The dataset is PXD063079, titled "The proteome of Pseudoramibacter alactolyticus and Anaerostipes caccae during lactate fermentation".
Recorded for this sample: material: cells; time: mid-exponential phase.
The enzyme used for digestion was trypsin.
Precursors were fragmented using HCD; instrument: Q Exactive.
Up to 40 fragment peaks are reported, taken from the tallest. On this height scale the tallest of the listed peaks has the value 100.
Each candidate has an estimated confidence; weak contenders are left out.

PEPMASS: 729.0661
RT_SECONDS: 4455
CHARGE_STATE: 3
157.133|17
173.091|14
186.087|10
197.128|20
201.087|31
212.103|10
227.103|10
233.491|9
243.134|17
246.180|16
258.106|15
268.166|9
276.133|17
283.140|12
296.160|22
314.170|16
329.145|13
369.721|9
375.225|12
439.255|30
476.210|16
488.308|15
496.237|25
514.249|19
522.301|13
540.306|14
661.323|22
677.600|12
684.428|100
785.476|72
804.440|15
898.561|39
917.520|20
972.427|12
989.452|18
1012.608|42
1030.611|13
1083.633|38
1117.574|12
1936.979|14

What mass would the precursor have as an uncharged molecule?
Using (m/z − 1.00728) × 3, the mass is 2184.176 Da.

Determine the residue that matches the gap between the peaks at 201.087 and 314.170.
Subtraction gives 113.083, which matches the residue mass of leucine or isoleucine (L/I) (113.084).

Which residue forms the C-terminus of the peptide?
That is lysine (K).

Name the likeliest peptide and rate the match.
EALEAFQEALANITPVLEVK, 0.99

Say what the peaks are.
173.091 = a2; 186.087 = internal-AN; 197.128 = internal-PV; 201.087 = b2; 243.134 = internal-LE; 246.180 = y2; 258.106 = internal-QE; 276.133 = internal-FQ; 296.160 = b3-H2O; 314.170 = b3; 329.145 = internal-QEA; 375.225 = y3; 439.255 = internal-PVLE; 476.210 = internal-EAFQ; 488.308 = y4; 496.237 = b5-H2O; 514.249 = b5; 661.323 = b6; 684.428 = y6; 785.476 = y7; 898.561 = y8; 972.427 = b9-NH3; 989.452 = b9; 1012.608 = y9; 1083.633 = y10

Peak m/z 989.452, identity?
You are looking at b9 at m/z 989.452, which corresponds to the first 9 residues (EALEAFQEA), charge 1+.